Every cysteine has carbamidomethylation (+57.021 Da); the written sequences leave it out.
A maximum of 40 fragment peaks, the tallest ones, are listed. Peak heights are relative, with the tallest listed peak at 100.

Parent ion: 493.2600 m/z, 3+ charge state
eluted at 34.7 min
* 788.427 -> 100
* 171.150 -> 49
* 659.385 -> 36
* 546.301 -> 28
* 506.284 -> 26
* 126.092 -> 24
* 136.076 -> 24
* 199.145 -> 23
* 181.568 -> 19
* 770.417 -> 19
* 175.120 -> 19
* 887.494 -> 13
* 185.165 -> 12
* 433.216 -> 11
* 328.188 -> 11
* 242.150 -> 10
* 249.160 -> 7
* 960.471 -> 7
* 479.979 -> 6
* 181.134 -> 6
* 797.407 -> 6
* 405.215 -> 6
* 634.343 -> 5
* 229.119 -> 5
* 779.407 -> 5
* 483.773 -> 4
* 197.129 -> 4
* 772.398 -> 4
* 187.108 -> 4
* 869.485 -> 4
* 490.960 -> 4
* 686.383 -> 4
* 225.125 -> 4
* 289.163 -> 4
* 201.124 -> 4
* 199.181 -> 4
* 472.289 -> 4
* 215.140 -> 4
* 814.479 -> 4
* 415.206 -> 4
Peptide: IYAK(+42.01)YYQPPHR 80% / (+42.01)-IYAKYYQPPHR 15%
Same sequence; the site is what is uncertain.
Protein match: Coatomer subunit zeta (RET3, P53600)
Position in protein: 22-32
Precursor neutral mass: 1476.758 Da
Annotated peaks for the leading candidate:
506.284: y4
126.092: immonium K(ac)-NH3
136.076: immonium Y
175.120: y1
249.160: a2
960.471: y7
797.407: y6
634.343: y5

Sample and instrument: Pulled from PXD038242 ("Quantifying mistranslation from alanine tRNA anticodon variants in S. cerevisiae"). The sample originates from Saccharomyces cerevisiae. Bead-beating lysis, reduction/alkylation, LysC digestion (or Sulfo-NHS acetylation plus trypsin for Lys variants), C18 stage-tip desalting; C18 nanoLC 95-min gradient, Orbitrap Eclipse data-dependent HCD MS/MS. Sample details: material: cells; medium: medium lacking leucine and uracil. Digest: trypsin. Fragmentation: HCD; instrument: Orbitrap Eclipse.